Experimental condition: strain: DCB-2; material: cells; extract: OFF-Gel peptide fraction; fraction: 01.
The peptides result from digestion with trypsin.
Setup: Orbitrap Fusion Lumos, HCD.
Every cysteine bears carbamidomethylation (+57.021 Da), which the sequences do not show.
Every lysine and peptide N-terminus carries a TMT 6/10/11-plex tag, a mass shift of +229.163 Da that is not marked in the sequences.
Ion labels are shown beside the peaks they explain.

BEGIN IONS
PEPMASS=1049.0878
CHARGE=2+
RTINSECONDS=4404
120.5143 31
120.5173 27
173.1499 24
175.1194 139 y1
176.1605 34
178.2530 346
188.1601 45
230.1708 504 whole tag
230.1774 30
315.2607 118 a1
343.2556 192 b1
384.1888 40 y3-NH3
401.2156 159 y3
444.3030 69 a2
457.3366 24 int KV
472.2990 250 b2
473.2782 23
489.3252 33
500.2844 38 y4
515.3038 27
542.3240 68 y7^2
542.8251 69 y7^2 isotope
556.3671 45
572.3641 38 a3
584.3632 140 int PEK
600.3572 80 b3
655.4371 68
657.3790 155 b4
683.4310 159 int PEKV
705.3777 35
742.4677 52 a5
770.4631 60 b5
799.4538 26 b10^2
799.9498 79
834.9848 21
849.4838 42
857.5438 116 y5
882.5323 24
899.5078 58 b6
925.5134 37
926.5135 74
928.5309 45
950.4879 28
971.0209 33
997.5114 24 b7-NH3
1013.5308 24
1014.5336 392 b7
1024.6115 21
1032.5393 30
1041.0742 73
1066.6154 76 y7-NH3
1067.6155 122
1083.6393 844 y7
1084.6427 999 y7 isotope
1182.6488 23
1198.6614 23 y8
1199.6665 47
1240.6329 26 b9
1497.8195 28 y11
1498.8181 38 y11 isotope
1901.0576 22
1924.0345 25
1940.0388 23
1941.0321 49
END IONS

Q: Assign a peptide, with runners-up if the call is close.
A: LEQGIEDPEKVPER
Match confidence: 99%

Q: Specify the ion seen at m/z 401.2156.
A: What appears at m/z 401.2156 is y3, namely the last 3 residues (PER), charge 1+.